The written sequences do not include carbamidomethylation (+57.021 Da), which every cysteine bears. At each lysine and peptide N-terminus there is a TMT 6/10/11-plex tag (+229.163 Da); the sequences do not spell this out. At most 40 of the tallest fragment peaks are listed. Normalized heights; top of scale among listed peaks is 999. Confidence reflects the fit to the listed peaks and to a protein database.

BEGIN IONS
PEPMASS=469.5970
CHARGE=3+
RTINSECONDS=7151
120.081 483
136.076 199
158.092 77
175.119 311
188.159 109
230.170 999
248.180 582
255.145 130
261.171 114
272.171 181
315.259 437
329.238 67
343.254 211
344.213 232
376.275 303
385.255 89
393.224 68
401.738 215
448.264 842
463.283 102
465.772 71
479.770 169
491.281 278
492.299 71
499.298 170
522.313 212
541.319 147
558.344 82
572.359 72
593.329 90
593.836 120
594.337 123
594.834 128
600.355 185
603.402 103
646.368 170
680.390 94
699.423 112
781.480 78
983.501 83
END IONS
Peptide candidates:
1. IM(+15.99)DRFNLPR [99%]
Elemental formula: C59[13C]4H104N17[15N]O16S
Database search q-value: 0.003
Peak identities: 120.08 [Imm-F]; 158.09 [y1-17]; 175.12 [y1]; 230.17 [whole tag]; 255.15 [y2-17]; 272.17 [y2]; 315.26 [a1]; 343.25 [b1]; 385.26 [y3]; 393.22 [y6-17^2]; 401.74 [y6^2]; 448.26 [precursor-64^3]; 499.30 [y4]; 541.32 [b3-64]; 646.37 [y5]

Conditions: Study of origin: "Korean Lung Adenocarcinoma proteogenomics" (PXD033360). Organism: Homo sapiens. Digestion: trypsin. Tandem mass spectra were obtained on Q Exactive by means of HCD fragmentation.